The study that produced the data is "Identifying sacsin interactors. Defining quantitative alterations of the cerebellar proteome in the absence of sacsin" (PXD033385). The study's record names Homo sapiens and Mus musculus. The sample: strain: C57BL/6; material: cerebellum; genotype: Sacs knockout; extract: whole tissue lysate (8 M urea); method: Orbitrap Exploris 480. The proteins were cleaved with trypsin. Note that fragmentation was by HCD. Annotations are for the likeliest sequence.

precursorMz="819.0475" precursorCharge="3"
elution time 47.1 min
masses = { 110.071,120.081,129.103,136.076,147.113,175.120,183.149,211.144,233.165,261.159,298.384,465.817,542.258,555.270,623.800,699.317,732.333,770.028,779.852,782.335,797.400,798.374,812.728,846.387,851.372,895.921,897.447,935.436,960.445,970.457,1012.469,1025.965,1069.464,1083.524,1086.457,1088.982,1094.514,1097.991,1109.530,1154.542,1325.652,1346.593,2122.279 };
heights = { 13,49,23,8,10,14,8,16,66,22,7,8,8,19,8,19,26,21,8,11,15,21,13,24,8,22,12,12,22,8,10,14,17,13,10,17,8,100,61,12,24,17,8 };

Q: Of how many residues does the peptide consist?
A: The peptide is 21 residues long.

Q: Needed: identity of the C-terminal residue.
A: Residue: arginine (R).

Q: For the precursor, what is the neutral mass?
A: The m/z less the proton mass (1.00728), all multiplied by 3, is 2454.121 Da.

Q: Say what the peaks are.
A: 110.071 = imm H; 120.081 = imm F; 136.076 = imm Y; 175.120 = y1+; 233.165 = a2+; 261.159 = b2+; 555.270 = y9++; 623.800 = y10++; 699.317 = y5+; 732.333 = y19+++; 770.028 = y20+++; 779.852 = b14++; 782.335 = y13++; 798.374 = y6+; 846.387 = y14++; 895.921 = y15++; 897.447 = y7+; 960.445 = b17++; 1012.469 = y8+; 1025.965 = y17++; 1069.464 = y18++; 1088.982 = y19-H2O++; 1094.514 = b10+; 1097.991 = y19++; 1109.530 = y9+; 1154.542 = y20++; 1346.593 = b12+

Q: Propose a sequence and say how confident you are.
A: FLGSMEVKSDDHPDVVYETMR, probability 0.99